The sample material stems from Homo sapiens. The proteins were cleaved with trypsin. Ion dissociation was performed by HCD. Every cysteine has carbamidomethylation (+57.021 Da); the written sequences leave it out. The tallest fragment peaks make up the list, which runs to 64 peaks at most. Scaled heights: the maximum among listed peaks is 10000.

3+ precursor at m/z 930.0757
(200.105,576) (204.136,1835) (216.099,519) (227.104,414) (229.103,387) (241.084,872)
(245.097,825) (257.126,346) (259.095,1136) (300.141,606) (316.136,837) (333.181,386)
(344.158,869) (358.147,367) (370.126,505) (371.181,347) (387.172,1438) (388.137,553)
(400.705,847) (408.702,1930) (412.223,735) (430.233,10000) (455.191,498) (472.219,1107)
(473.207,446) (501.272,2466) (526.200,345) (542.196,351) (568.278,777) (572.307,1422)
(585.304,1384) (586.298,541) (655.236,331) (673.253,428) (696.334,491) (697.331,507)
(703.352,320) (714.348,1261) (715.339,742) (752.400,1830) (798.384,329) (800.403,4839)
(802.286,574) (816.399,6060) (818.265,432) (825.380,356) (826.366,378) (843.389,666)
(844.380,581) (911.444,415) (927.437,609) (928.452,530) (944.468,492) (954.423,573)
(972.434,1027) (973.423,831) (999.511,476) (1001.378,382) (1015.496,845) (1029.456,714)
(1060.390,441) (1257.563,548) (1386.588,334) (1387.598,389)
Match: SGAQQLEEEGPMEEEEAQPM[Oxidation]AAPEGK
Est. probability: 95%
Formula: C113H178N30O48S2 | Calculated monoisotopic mass: 2787.1851 Da | Precursor mass error: +7.2 ppm | Backbone bonds with an ion: 17 of 25 | Protein: EP300-interacting inhibitor of differentiation 1 (EID1, Q9Y6B2) | Location: 47-72 | Species: Homo sapiens | Order not fixed by the main ion series: S1-A3, P11-M12, A17-Q18, P19-M20, G25-K26
Interpreted peaks: 200.105 (internal-AQ) | 204.136 (y_2) | 216.099 (b_3) | 227.104 (internal-PE) | 229.103 (internal-PM) | 241.084 (internal-EE-18) | 245.097 (internal-PM[Oxidation]) | 257.126 (internal-QQ) | 259.095 (internal-EE) | 316.136 (internal-PM[Oxidation]A) | 333.181 (y_3) | 344.158 (b_4) | 358.147 (internal-PME) | 370.126 (internal-EEE-18) | 387.172 (internal-PM[Oxidation]AA) | 388.137 (internal-EEE) | 408.702 (y_8^2) | 412.223 (y_4-18) | 430.233 (y_4) | 455.191 (b_5-17) | 472.219 (b_5) | 501.272 (y_5) | 568.278 (b_6-17) | 572.307 (y_6) | 585.304 (b_6) | 696.334 (b_7-18) | 714.348 (b_7) | 752.400 (y_8-64) | 798.384 (y_8-18) | 816.399 (y_8) | 825.380 (b_8-18) | 826.366 (b_8-17) | 843.389 (b_8) | 927.437 (y_9-17) | 954.423 (b_9-18) | 972.434 (b_9) | 973.423 (y_18^2) | 1015.496 (y_10) | 1029.456 (b_10) | 1257.563 (b_12) | 1386.588 (b_13) | 1387.598 (b_13+i)